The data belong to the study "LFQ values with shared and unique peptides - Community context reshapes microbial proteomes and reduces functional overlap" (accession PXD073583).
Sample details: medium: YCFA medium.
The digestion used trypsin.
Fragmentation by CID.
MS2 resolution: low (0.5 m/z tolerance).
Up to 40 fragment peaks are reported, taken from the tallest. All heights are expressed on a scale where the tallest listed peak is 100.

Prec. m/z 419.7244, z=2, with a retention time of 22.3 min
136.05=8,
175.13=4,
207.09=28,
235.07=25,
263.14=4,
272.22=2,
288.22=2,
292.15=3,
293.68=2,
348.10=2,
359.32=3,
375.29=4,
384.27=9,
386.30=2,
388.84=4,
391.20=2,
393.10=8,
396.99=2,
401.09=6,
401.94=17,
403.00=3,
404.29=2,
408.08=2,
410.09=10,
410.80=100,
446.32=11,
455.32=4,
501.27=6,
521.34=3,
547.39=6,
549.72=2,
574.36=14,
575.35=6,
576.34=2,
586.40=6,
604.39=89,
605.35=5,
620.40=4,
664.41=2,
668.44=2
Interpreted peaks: y1 +R at 175.13; y2 +L at 288.22; y3 +A at 359.32; y4 +S at 446.32; y5 +T at 547.39; y6 +G at 604.39; y7++ +Y at 384.27; b2 +AY at 235.07; b3 +G at 292.15; b4 +T at 393.10; b7 +SAL at 664.41; y6-H2O at 586.40; a2 at 207.09; precursor-H2O++ at 410.80; imm. Y at 136.05; y6 isotope at 605.35
Call: AYGTSALR, probability 0.99
Molecular formula: C36H59N11O12; Matched intensity: 75%; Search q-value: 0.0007; Organism: Butyrivibrio fibrisolvens